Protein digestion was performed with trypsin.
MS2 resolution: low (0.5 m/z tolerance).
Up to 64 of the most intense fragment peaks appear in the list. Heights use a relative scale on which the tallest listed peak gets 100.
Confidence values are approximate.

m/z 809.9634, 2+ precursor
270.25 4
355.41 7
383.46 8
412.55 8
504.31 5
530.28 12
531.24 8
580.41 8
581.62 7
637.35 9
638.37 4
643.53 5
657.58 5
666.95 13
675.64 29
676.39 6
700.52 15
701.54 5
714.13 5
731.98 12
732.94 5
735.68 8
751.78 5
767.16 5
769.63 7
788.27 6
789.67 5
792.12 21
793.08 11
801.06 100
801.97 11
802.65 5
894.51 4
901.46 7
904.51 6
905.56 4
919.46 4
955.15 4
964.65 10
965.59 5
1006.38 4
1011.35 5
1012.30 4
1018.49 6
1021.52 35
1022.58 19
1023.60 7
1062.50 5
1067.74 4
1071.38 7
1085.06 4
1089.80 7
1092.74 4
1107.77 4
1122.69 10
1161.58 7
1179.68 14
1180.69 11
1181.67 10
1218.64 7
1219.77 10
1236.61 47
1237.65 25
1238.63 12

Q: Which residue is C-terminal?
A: It is arginine (R).

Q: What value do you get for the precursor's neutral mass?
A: (m/z − 1.00728) × 2 = 1617.912 Da.

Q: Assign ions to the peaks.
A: [(355.41, "a4"), (412.55, "a5"), (530.28, "y4"), (580.41, "b7-H2O"), (637.35, "b8-H2O"), (638.37, "b8-H2O 13C"), (643.53, "y5"), (675.64, "y13^2"), (700.52, "y6"), (701.54, "y6 13C"), (731.98, "y14^2"), (801.06, "precursor-H2O^2"), (901.46, "b10-H2O"), (919.46, "b10"), (964.65, "y8"), (965.59, "y8 13C"), (1021.52, "y9"), (1022.58, "y9 13C"), (1089.80, "b12"), (1122.69, "y10"), (1179.68, "y11"), (1180.69, "y11 13C"), (1219.77, "y12-NH3"), (1236.61, "y12"), (1237.65, "y12 13C")]

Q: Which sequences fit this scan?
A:
1. VGIIGGTGYTGIELLR | 99%

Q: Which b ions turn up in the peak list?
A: b10 and b12.